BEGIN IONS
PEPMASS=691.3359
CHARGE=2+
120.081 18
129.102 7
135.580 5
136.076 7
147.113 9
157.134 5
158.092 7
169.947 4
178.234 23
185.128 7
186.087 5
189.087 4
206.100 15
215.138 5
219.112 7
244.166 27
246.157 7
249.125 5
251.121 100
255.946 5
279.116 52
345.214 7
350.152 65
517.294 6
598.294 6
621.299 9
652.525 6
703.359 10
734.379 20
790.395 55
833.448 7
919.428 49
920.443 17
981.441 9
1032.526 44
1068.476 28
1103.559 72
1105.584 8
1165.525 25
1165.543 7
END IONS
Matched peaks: 120.081 [immonium F], 129.102 [y1-H2O], 147.113 [y1], 157.134 [int AL-CO], 185.128 [int AL], 219.112 [int FA], 244.166 [y2], 251.121 [a2], 279.116 [b2], 345.214 [y3], 350.152 [b3], 517.294 [y5], 703.359 [y7], 790.395 [y8], 919.428 [y9], 1032.526 [y10], 1103.559 [y11]
First choice: MFALESGEATTPK
How sure: 99%
Molecular formula: C60H96N14O21S; Bond coverage: 9 of 12; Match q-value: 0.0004; Organism: Trichoplusia ni; Measured neutral mass: 1380.657 Da; Residues whose order the peaks leave open: M1-F2, G7-E8, A9-T10

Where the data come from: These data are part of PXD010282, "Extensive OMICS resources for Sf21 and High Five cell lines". The study's record names Spodoptera frugiperda and Trichoplusia ni. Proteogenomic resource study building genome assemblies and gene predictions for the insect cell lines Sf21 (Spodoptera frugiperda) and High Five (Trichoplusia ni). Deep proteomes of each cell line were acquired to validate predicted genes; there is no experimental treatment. Sample conditions: strain: High Five; material: cells; extract: tryptic peptides, high pH reversed-phase prefractionated; method: MaxQuant Andromeda peak list, HCD FTMS. Protein digestion was performed with trypsin. Fragment m/z values are singly charged equivalents where a charge could be assigned, and as recorded otherwise.